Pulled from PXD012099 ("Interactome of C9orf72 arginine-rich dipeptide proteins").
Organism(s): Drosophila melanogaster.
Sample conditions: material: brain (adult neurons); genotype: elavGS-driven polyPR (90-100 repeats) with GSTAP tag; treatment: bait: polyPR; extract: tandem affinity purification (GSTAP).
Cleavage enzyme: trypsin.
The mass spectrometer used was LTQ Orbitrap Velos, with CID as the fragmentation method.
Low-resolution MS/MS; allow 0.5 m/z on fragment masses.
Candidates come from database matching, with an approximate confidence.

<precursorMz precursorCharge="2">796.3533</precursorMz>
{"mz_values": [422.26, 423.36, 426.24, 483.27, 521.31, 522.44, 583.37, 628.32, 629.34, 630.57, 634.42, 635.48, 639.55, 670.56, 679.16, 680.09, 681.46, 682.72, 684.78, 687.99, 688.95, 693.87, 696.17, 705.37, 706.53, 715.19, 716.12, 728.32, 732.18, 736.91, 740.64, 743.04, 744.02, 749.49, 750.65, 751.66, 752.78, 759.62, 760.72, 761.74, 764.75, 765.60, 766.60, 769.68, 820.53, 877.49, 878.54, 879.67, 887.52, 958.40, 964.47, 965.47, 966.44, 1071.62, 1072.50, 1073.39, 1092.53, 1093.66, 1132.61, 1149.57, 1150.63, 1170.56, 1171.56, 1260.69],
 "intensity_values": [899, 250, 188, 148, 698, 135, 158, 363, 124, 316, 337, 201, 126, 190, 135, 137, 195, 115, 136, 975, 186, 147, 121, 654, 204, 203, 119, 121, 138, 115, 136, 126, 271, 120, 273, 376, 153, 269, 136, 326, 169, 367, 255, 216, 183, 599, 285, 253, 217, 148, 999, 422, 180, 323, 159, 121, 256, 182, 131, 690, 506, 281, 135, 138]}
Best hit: [Carbamidomethyl]-C[Carbamidomethyl]PQGQSGDALVSC[Carbamidomethyl]R
Assignment confidence: 65%
Peak assignments:
- y9+, 964.47
- y13++, 687.99
- y3+, 422.26
- y4+, 521.31
- y11+, 1149.57
- y6+, 705.37
- y8+, 877.49
- y11+ M+1, 1150.63
- y9+ M+1, 965.47
- b5+, 628.32
- y5+, 634.42
- b10+, 1071.62
- y8+ M+1, 878.54
- b11+, 1170.56
- y10+, 1092.53
- y3+ M+1, 423.36
- b8+, 887.52
- y6+ M+1, 706.53
- b6+, 715.19
- b3-NH3+, 426.24
- y7+, 820.53
- y10+ M+1, 1093.66
- b10+ M+1, 1072.50
- b9+, 958.40
- b11+ M+1, 1171.56
- y4+ M+1, 522.44
- y11-NH3+, 1132.61
- y12++, 639.55
- b5+ M+1, 629.34
- b6+ M+1, 716.12